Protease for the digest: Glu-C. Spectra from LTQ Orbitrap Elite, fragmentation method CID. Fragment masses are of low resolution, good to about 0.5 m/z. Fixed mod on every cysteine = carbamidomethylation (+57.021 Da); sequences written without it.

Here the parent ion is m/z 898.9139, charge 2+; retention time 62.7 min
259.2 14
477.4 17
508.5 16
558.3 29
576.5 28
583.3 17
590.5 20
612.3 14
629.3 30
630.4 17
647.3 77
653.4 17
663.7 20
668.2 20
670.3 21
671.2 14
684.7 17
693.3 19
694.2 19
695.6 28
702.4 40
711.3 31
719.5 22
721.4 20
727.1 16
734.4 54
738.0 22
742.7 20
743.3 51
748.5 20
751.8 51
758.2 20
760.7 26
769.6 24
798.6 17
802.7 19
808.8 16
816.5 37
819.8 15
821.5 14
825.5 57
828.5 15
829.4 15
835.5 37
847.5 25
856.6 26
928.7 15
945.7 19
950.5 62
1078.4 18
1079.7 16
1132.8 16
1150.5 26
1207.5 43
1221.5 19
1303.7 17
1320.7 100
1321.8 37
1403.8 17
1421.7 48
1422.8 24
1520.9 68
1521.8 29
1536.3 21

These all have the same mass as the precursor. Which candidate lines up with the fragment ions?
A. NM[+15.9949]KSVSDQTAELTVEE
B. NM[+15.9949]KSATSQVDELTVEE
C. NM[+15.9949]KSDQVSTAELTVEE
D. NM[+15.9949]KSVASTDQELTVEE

NM[+15.9949]KSVASTDQELTVEE, listed as D. Number of matched b and y ions: 14 for A, 11 for B, 12 for C and 19 for D.

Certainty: 0.99
Assignments: 259.2 y2-H2O | 477.4 y4 or b4 | 558.3 b5-H2O | 590.5 y5 | 629.3 b6-H2O | 647.3 b6 | 702.4 y6-NH3 or b13-H2O++ | 719.5 y6 | 734.4 b7 | 825.5 b15++ | 835.5 b8 | 847.5 y7 | 950.5 b9 | 1078.4 b10 | 1150.5 y10 | 1207.5 b11 | 1221.5 y11 | 1303.7 b12-NH3 or y12-NH3 | 1320.7 y12 | 1321.8 y12 iso1 | 1421.7 b13 | 1422.8 b13 iso1 | 1520.9 b14 | 1521.8 b14 iso1